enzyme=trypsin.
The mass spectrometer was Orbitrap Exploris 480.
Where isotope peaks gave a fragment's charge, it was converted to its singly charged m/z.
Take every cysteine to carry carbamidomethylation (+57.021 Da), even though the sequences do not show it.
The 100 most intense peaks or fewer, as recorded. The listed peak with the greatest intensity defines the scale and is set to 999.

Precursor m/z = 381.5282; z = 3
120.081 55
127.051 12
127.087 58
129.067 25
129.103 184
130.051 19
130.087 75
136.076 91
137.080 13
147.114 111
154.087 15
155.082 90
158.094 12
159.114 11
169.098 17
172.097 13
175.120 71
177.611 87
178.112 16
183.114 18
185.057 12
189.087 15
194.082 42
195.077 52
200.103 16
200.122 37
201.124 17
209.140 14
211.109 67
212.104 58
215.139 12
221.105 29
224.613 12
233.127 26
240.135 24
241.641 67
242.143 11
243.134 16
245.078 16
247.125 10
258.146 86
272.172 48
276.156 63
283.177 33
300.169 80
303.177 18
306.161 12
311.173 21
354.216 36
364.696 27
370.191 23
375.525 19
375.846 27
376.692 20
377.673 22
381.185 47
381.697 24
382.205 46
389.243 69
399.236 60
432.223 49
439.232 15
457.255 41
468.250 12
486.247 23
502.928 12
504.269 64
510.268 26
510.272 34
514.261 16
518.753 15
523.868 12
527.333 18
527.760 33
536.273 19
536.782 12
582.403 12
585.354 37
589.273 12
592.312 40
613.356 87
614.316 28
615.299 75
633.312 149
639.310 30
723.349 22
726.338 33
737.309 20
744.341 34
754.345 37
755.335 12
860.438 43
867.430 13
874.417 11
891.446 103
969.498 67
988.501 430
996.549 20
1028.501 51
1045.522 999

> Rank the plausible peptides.
AQYYLDLEK [90%]

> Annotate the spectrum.
y1-H2O at 129.103 | y1-NH3 at 130.087 | immonium Y at 136.076 | immonium Y iso1 at 137.080 | y1 at 147.114 | b2 at 200.103 | y2-H2O at 258.146 | y2 at 276.156 | precursor-H2O(3+) at 375.525 | y3 at 389.243 | y4 at 504.269 | y8-NH3(2+) at 527.760 | y8(2+) at 536.273 | b5 at 639.310 | b6-NH3 at 737.309 | b6 at 754.345 | b7 at 867.430
Likely co-fragmented peptide: PGPYDRPGAGR [z=3] - b2 at 155.082 | y1 at 175.120 | y3 at 303.177 | y5 at 457.255 | y6 at 613.356 | y8 at 891.446 | y9 at 988.501 | y10 at 1045.522